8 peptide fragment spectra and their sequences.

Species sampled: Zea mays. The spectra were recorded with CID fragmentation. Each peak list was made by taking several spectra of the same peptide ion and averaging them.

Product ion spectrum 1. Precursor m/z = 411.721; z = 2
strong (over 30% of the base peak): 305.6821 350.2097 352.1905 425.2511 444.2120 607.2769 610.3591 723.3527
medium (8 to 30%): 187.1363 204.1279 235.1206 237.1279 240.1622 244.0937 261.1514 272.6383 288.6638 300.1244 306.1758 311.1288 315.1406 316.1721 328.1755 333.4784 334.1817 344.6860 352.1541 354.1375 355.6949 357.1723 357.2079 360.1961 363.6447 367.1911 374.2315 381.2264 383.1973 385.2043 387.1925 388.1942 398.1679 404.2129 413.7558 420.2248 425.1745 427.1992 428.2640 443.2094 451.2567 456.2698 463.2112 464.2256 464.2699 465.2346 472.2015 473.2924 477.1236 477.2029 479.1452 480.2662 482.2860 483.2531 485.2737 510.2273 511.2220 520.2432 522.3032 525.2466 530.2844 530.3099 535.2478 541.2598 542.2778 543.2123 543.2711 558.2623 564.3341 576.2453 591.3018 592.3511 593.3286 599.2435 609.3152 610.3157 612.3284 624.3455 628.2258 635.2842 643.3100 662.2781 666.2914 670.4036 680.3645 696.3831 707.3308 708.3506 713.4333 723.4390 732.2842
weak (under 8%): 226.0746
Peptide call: VNEIYGK
Certainty: very likely, 90%
Next best: nothing close
Bond coverage: 5 of 6
Annotation: y(2) = 204.1279, y(3) = 367.1911, y(4) = 480.2662, y(5)-H2O = 591.3018, y(5) = 609.3152, y(6) = 723.3527

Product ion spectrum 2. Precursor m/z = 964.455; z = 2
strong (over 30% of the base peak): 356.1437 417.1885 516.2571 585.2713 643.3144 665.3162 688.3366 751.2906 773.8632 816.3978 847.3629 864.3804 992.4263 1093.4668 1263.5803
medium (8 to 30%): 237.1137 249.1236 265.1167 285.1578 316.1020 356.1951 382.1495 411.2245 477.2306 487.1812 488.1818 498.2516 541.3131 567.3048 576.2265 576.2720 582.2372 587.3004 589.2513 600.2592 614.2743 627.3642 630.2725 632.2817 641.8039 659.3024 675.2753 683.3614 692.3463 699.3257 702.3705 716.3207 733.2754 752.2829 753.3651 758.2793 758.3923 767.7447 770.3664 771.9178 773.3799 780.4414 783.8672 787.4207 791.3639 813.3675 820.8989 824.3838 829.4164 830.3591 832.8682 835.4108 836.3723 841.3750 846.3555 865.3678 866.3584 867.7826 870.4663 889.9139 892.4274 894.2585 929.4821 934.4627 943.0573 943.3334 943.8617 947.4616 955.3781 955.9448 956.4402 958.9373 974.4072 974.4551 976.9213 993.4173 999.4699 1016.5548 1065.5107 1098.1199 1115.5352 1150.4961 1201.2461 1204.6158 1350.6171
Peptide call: TYPEEMIQTGISTIDVM
Certainty: near certain, 99%
Next best: nothing close
Bond coverage: 10 of 16
Annotation: a(2) = 237.1137, y(2) = 249.1236, b(2) = 265.1167, internal PEE = 356.1437, internal STID = 417.1885, y(4) = 477.2306, internal PEEM = 487.1812, internal PEEMI = 600.2592, y(6) = 665.3162, b(6)-H2O = 733.2754, b(6) = 751.2906, b(6) isotope = 752.2829, y(8) = 835.4108, a(7) = 836.3723, b(7)-H2O = 846.3555, b(7) = 864.3804, precursor-NH3 2+ = 955.9448, precursor-NH3 2+ isotope = 956.4402, b(8)-H2O = 974.4072, b(8) = 992.4263, b(8) isotope = 993.4173, b(9) = 1093.4668, b(10) = 1150.4961, b(11) = 1263.5803, b(12) = 1350.6171

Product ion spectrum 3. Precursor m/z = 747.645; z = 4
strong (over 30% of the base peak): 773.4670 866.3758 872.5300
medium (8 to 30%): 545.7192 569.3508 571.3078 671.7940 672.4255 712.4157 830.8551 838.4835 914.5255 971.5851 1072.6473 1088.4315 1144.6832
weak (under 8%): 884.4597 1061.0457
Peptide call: YMQQHGDVELSALGMAIATVVTVAEILK
Certainty: very likely, 90%
Next best: nothing close
Bond coverage: 8 of 27
Annotation: b(12)-NH3 2+ = 671.7940, y(6) = 672.4255, y(7) = 773.4670, b(15) 2+ = 830.8551, b(16) 2+ = 866.3758, y(8) = 872.5300, y(9) = 971.5851, y(10) = 1072.6473, b(9) = 1088.4315

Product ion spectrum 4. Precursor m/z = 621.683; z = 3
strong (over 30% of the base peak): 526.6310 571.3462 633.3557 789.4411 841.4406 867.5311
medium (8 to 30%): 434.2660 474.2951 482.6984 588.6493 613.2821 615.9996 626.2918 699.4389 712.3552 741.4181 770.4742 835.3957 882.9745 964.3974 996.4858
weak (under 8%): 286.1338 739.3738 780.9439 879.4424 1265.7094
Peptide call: VGEPSKPATEPAKPTVVR
Certainty: very likely, 90%
Next best: nothing close
Bond coverage: 8 of 17
Annotation: b(3) = 286.1338, y(8) 2+ = 434.2660, y(4) = 474.2951, y(15) 3+ = 526.6310, y(5) = 571.3462, y(17) 3+ = 588.6493, precursor-NH3 3+ = 615.9996, y(12) 2+ = 633.3557, y(6) = 699.4389, y(7) = 770.4742, y(15) 2+ = 789.4411, y(8) = 867.5311, b(10) = 996.4858, y(12) = 1265.7094

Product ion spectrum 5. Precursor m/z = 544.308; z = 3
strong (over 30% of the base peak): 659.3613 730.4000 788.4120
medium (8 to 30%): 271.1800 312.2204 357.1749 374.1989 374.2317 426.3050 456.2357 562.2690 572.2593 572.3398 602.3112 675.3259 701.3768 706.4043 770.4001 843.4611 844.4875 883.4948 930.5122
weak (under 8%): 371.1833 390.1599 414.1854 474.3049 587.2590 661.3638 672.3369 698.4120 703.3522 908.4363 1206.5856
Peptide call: VVLIM[+15.9949]ESIADAVVQK
Certainty: near certain, 99%
Next best: nothing close
Bond coverage: 8 of 14 | Species: Zea mays
Annotation: b(3) = 312.2204, internal ADAV = 357.1749, internal IADA = 371.1833, internal LIM[+15.9949] = 374.1989, y(3) = 374.2317, internal IM[+15.9949]E = 390.1599, b(5) = 572.3398, y(6) = 659.3613, b(6) = 701.3768, y(7) = 730.4000, b(7)-H2O = 770.4001, b(7) = 788.4120, b(8)-H2O = 883.4948, y(9) = 930.5122, y(11) = 1206.5856

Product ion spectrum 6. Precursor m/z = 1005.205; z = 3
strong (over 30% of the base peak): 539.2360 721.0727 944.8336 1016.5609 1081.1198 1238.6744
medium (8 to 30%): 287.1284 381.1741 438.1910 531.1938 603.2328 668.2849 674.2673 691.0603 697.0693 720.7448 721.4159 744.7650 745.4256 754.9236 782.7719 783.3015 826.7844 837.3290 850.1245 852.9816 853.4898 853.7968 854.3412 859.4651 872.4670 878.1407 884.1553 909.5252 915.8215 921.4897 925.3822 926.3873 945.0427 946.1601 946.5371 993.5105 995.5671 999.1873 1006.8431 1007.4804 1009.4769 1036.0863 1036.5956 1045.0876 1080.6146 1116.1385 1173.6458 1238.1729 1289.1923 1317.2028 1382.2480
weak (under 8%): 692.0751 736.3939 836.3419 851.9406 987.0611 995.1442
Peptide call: VDATVLHPIIAAGHIPVIATVAADETGQAY
Certainty: very likely, 90%
Next best: nothing close
Bond coverage: 14 of 29
Annotation: internal TGQ = 287.1284, y(3) = 381.1741, y(4) = 438.1910, y(5) = 539.2360, y(6) = 668.2849, b(7) = 736.3939, b(15) 2+ = 754.9236, y(7) = 783.3015, y(8)-H2O = 836.3419, y(8)-NH3 = 837.3290, b(17) 2+ = 852.9816, b(17) 2+ isotope = 853.4898, y(8) = 854.3412, b(18) 2+ = 909.5252, y(9) = 925.3822, b(19) 2+ = 945.0427, b(9) = 946.5371, b(20) 2+ = 995.5671, precursor-H2O 3+ = 999.1873, b(21)-H2O 2+ = 1036.0863, b(21)-H2O 2+ isotope = 1036.5956, b(21) 2+ = 1045.0876, b(22) 2+ = 1080.6146, b(22) 2+ isotope = 1081.1198, b(23) 2+ = 1116.1385, b(24) 2+ = 1173.6458, b(25) 2+ = 1238.1729, b(25) 2+ isotope = 1238.6744, b(27) 2+ = 1317.2028

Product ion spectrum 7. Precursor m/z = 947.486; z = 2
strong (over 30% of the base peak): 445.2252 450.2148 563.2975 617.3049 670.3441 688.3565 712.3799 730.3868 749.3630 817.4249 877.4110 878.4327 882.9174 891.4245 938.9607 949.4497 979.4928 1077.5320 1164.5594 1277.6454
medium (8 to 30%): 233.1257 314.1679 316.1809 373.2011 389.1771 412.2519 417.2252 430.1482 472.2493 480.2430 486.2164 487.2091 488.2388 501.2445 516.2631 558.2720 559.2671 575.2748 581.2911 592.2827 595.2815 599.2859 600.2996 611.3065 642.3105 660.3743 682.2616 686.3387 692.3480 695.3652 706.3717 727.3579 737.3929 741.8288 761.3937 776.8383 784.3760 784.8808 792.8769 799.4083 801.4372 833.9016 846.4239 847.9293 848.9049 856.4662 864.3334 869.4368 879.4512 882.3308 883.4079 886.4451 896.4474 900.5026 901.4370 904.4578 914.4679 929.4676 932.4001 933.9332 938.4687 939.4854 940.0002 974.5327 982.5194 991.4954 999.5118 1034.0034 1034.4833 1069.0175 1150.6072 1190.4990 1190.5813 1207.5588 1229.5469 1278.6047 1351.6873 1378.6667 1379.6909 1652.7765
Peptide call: TTLEATISSLQGEISESK
Certainty: near certain, 99%
Next best: nothing close
Bond coverage: 13 of 17
Annotation: internal LEA = 314.1679, b(3) = 316.1809, internal ATIS = 373.2011, a(4) = 417.2252, b(4) = 445.2252, y(4) = 450.2148, b(5) = 516.2631, y(5) = 563.2975, b(6)-H2O = 599.2859, b(6) = 617.3049, y(6) = 692.3480, b(7)-H2O = 712.3799, b(7) = 730.3868, y(7) = 749.3630, b(8)-H2O = 799.4083, b(8) = 817.4249, y(16) 2+ = 846.4239, y(8) = 877.4110, b(9)-H2O = 886.4451, b(9) = 904.4578, precursor-H2O 2+ = 938.4687, precursor-NH3 2+ = 938.9607, b(10)-H2O = 999.5118, y(10) = 1077.5320, y(11) = 1164.5594, y(12) = 1277.6454, y(13) = 1378.6667, y(13) isotope = 1379.6909

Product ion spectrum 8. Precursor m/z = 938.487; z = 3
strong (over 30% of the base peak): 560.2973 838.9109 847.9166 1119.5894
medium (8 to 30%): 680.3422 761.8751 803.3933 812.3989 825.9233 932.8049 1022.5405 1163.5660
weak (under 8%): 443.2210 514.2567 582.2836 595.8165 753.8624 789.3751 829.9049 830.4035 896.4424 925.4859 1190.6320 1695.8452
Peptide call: VANTGGVGGDHVVPVYTAPPPEVGDAPLK
Certainty: very likely, 90%
Next best: nothing close
Bond coverage: 8 of 28
Annotation: b(5) = 443.2210, y(11) 2+ = 560.2973, b(13) 2+ = 582.2836, y(12) 2+ = 595.8165, b(15) 2+ = 680.3422, b(16) 2+ = 761.8751, b(17)-H2O 2+ = 803.3933, b(17) 2+ = 812.3989, y(16) 2+ = 825.9233, b(18)-H2O 2+ = 838.9109, b(18) 2+ = 847.9166, b(19) 2+ = 896.4424, y(9) = 925.4859, precursor-NH3 3+ = 932.8049, y(10) = 1022.5405, y(11) = 1119.5894, b(13) = 1163.5660, y(12) = 1190.6320